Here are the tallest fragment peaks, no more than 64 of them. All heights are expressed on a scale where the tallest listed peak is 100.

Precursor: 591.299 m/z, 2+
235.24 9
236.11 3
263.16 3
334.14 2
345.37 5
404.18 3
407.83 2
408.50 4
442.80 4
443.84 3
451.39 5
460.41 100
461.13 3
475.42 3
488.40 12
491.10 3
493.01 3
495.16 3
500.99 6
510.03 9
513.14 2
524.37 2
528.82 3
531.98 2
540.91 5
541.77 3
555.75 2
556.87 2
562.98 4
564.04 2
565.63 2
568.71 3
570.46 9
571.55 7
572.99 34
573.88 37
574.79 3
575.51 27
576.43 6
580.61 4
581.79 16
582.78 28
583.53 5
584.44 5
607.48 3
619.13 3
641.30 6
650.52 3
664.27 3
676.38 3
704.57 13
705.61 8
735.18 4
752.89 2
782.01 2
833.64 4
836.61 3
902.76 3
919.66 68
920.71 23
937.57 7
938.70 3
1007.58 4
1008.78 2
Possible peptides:
1) YVSQESANKR: almost certain, 99%
Theoretical neutral mass: 1180.5836 Da; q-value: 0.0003; Species: Selaginella moellendorffii; Measured neutral mass: 1180.583 Da
Interpreted peaks:
460.41 → b4-H2O or y8++
919.66 → y8
582.78 → precursor-H2O++
575.51 → y5
920.71 → y8 isotope
704.57 → y6
488.40 → y4
235.24 → a2
510.03 → y9++
576.43 → y5 isotope
1007.58 → b9
676.38 → b6-H2O
263.16 → b2
607.48 → b5
1008.78 → b9 isotope

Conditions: The sample derives from Selaginella moellendorffii. Sample details: run type: fraction series; material: green tissue; extract: native protein extract, size exclusion chromatography; fraction: SEC fraction 04. Digested with trypsin. Analysis was carried out on Orbitrap Fusion Lumos. Expect fragment mass errors of up to 0.5 m/z.